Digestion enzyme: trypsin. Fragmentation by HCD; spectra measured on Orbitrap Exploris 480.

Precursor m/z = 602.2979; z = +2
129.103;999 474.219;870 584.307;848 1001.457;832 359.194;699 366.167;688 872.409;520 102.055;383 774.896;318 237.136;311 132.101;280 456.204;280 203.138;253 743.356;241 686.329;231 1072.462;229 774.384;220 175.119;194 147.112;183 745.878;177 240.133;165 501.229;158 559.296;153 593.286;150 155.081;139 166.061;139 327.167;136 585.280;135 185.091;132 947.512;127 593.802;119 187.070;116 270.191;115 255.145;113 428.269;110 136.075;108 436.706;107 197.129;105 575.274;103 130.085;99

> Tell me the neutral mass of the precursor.
1202.581 Da, calculated as (m/z − 1.00728) × 2.

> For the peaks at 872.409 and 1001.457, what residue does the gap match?
The spacing comes out at 129.048. That corresponds to glutamate (E), residue mass 129.043.

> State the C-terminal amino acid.
Leucine or isoleucine [L/I].

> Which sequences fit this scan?
- IRTGEEGEEAL	high

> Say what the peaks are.
102.055 E immonium
132.101 y1
203.138 y2
270.191 b2
436.706 b8++
501.229 b9++
593.286 prec-H2O++
872.409 b8
1001.457 b9

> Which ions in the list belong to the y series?
y1 and y2.